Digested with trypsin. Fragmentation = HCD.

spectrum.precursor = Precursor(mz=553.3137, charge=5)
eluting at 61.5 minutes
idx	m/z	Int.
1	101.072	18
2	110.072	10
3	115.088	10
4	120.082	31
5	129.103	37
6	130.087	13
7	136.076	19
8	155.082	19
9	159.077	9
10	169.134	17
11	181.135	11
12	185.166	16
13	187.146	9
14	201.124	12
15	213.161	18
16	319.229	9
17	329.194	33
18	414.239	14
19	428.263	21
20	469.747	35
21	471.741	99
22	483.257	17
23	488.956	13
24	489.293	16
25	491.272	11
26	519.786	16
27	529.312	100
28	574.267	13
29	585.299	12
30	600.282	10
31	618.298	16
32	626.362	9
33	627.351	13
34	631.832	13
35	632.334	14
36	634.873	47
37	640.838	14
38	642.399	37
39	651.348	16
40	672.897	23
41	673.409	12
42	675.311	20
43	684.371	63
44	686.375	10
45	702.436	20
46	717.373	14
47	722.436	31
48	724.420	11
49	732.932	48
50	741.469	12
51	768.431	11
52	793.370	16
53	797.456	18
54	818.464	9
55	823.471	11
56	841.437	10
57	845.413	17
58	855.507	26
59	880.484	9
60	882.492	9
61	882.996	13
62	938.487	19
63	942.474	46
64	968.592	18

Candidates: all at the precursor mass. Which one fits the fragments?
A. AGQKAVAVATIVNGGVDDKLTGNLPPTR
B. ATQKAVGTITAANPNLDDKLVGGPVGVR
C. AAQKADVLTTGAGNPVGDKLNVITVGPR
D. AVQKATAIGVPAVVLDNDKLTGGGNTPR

Best fit: C
Ion types: b and y; matched: 1 for A, 1 for B, 15 for C and 0 for D.

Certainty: 0.99
Peaks accounted for:
329.19: y3
428.26: y4
529.31: y5
642.40: y6
741.47: y7
855.51: y8
968.59: y9
634.87: y12^2+
732.93: y14^2+
488.96: y14^3+
818.46: y16^2+
882.49: y18^2+
585.30: b6
684.37: b7
797.46: b8
626.36: y12-17^2+
724.42: y14-17^2+
880.48: b9-18
491.27: b10-18^2+
519.79: b11-18^2+
640.84: b14-18^2+
115.09: a2
155.08: internal GP
159.08: internal TG
185.17: internal VL-28
201.12: internal TV
213.16: internal VL
414.24: internal KADV
101.07: imm Q
489.29: y14^3+ iso1
883.00: y18^2+ iso1